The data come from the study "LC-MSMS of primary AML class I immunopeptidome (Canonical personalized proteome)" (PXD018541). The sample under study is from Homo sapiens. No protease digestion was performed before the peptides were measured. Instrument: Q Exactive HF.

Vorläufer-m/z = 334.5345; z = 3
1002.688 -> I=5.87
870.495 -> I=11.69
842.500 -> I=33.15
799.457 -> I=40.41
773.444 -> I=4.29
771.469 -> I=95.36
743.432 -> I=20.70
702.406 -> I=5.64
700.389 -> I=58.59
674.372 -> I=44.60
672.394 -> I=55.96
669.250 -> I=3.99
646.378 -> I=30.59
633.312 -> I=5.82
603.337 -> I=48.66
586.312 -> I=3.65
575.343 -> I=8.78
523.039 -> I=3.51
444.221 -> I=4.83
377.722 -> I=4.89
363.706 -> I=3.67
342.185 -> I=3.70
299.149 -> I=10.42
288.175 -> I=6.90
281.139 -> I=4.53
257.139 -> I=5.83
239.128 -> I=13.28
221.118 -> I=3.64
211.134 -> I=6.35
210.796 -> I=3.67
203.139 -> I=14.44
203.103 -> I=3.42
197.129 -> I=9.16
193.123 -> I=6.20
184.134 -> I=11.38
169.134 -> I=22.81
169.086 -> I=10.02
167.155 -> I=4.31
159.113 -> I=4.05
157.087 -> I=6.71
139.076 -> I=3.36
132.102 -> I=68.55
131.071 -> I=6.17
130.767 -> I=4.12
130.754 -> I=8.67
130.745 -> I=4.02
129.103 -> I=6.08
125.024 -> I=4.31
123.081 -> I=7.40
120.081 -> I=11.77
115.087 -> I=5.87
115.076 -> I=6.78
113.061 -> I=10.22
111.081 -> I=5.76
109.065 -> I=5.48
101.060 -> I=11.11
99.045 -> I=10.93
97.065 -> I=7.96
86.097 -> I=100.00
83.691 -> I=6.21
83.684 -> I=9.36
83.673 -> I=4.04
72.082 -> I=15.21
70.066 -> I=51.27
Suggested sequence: KRNGFPVAL (99%)
Modifications: none | Molecular formula: C46H76N14O11 | Calculated mass: 1000.5818 Da | Cleavages seen: 4 of 8 | Protein: Myeloperoxidase (MPO, P05164) | Taxon: Homo sapiens | Precursor neutral mass: 1000.582 Da | Order taken from the database: K1-F5
Peak assignments:
  70.066 immonium P
  72.082 immonium V
  86.097 immonium L/I
  120.081 immonium F
  132.102 y1
  169.134 internal PV-28
  197.129 internal PV
  203.139 y2
  342.185 b6-17^2
  575.343 a5
  586.312 b5-17
  603.337 b5
  672.394 a6
  700.389 b6
  771.469 a7
  799.457 b7
  842.500 a8
  870.495 b8